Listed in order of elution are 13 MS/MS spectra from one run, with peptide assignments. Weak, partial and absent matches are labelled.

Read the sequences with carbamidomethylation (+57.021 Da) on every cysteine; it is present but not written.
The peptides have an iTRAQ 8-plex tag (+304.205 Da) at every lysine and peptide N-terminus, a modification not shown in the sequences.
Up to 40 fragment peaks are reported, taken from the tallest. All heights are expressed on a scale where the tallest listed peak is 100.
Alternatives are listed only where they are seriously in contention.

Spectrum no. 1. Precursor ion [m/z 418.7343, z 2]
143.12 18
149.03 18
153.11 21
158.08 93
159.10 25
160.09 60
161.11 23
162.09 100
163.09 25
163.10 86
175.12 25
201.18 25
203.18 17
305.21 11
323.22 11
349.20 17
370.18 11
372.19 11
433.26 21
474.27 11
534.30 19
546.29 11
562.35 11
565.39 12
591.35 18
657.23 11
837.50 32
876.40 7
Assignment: not identified

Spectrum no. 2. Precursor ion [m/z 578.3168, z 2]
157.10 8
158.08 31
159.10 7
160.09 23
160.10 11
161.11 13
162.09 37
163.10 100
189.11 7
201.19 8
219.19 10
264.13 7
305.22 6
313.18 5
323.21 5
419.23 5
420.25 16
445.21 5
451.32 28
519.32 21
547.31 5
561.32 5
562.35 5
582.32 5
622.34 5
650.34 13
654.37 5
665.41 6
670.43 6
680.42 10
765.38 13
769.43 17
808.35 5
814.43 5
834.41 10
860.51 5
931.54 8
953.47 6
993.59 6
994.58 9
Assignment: unidentified

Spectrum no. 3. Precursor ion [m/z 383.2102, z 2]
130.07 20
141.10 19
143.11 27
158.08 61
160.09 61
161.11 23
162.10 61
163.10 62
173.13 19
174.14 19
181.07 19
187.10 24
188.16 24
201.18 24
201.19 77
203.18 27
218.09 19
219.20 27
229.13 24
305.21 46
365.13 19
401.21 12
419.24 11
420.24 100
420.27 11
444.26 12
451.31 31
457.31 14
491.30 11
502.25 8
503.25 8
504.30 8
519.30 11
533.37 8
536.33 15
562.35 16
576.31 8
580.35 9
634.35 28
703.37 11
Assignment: no peptide assigned

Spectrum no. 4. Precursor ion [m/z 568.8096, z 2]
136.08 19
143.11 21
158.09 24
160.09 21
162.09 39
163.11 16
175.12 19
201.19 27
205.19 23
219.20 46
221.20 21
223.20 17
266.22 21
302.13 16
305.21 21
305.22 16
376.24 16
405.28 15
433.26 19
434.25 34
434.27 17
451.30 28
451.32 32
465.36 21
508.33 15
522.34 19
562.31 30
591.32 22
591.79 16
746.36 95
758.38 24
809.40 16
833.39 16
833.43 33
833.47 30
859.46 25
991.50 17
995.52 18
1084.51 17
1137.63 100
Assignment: unknown

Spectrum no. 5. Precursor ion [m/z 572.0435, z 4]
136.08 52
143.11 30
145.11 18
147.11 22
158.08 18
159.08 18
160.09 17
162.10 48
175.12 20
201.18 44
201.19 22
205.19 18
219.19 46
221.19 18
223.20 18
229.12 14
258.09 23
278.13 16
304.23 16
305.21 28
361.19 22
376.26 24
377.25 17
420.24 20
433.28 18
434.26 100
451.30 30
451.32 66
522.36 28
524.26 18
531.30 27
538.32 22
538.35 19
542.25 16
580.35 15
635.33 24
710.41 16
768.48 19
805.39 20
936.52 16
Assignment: EPPPSYPCIETGDSK
Match probability: 80%
Next best: none
Peak identities: y1 (451.32); y2 (538.35); y4 (710.41); b1 (434.26); imm Y (136.08); cleaved tag (305.21)

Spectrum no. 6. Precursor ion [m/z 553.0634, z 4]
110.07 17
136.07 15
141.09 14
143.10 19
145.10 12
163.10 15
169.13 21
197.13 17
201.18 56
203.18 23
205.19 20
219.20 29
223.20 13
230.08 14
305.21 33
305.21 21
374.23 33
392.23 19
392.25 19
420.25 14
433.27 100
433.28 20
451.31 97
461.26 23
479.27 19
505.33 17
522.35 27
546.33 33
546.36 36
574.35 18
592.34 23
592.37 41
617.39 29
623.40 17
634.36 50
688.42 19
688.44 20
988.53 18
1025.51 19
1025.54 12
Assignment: SLEPVAGQLSNSVATK
Match probability: 30%
Next best: SSLPPVLGTESDATVK 5%
The evidence is split between these peptides.
Peak identities, taking the likeliest candidate: y1 (451.31); y3 (623.40); b1 (392.25); b2 (505.33); b3 (634.36); cleaved tag (305.21)

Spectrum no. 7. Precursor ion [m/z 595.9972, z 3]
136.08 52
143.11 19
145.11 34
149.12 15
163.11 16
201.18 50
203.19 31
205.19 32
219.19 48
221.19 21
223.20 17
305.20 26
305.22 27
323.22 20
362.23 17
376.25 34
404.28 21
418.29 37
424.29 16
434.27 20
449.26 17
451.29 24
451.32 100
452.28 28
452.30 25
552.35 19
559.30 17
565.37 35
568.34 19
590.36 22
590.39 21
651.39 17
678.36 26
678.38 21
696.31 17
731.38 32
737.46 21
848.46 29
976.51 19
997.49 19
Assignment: no reliable match

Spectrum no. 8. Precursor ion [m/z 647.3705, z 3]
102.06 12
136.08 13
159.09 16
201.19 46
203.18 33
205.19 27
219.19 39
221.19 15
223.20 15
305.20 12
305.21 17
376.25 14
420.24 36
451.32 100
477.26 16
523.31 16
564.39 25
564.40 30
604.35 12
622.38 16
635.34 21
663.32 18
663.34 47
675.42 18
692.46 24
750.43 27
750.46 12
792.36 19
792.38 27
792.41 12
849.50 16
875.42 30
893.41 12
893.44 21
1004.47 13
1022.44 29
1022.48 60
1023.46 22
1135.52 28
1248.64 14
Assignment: DGWETELLQLK
Match probability: 98%
Next best: none
Protein: Calcium-binding and coiled-coil domain-containing protein 2 (CALCOCO2, A0ABI7ZU85)
Protein positions: 203-213
Order not shown by the fragments: none
Peak identities: y1 (451.32); y2 (564.40); y3 (692.46); b1 (420.24); b2 (477.26); b3 (663.34); b4 (792.38); b5 (893.44); b6 (1022.48); b8 (1248.64); y3-NH3 (675.42); b5-H2O (875.42); b6-H2O (1004.47); a3 (635.34); imm E (102.06); imm W (159.09); cleaved tag (305.21)

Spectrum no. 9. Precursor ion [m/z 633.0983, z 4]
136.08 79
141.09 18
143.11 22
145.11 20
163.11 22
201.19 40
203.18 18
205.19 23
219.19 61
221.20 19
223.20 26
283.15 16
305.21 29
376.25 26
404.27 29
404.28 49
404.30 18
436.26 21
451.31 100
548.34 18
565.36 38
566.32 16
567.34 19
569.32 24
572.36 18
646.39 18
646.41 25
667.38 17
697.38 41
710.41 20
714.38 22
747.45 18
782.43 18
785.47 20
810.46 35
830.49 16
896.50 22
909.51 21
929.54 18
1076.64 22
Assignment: no reliable match

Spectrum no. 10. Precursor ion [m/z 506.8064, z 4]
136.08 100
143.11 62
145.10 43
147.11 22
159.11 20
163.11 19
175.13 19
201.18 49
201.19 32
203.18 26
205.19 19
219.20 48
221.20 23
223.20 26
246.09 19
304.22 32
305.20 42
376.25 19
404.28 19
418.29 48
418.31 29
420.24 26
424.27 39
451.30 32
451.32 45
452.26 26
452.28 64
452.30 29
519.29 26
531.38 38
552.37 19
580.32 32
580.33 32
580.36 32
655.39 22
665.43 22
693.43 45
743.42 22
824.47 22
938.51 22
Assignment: no reliable match

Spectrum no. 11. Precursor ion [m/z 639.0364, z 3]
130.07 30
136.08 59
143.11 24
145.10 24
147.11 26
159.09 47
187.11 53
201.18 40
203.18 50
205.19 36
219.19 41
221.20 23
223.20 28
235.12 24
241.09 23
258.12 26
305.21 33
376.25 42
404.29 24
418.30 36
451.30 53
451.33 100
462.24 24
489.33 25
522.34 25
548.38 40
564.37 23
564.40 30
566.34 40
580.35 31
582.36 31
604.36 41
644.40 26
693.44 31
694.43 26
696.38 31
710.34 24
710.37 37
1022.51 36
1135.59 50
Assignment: no confident match

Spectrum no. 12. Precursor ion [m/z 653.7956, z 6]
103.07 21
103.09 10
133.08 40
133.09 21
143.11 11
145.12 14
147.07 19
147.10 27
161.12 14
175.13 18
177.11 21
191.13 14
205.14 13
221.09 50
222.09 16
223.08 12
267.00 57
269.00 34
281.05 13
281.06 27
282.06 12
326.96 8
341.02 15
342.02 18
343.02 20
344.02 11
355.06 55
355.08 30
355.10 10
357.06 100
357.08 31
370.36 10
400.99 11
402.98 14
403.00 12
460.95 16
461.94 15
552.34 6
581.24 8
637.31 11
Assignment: no peptide assigned

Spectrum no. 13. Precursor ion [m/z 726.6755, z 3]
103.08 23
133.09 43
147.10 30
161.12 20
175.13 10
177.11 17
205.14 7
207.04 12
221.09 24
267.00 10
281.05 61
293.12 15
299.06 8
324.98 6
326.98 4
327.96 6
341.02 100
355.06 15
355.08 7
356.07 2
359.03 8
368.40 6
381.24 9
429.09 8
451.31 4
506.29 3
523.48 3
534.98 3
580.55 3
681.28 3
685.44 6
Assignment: no confident match

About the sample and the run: This one is from Felis catus. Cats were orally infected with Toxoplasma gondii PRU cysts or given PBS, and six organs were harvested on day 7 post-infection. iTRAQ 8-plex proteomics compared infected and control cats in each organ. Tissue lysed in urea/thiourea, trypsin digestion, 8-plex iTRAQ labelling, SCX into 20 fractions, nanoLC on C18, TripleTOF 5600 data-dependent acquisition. Conditions of this sample: time: 7 days post-infection. Digestion: trypsin. The data come from TripleTOF 5600.